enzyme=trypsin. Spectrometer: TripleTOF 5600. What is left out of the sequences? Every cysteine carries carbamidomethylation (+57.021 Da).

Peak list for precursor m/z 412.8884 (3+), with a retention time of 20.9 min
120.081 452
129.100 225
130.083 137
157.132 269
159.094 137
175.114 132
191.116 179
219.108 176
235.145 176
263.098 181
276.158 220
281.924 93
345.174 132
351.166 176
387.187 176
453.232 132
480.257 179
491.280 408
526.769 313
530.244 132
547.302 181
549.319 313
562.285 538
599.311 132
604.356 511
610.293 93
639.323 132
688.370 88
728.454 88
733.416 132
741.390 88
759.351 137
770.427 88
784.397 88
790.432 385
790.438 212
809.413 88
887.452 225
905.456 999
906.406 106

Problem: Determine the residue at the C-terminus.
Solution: Lysine, symbol K.

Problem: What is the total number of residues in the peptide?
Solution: 11 residues in total.

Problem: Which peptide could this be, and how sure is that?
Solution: IAFDGEISKEK
How sure: very high, 99%

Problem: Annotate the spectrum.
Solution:
imm. F 120.08
y1-H2O+ 129.10
a2+ 157.13
y2+ 276.16
int GEIS 387.19
y8++ 453.23
y4+ 491.28
y9++ 526.77
y10++ 562.29
y5+ 604.36
y6+ 733.42
y7+ 790.43
y8-H2O+ 887.45
y8+ 905.46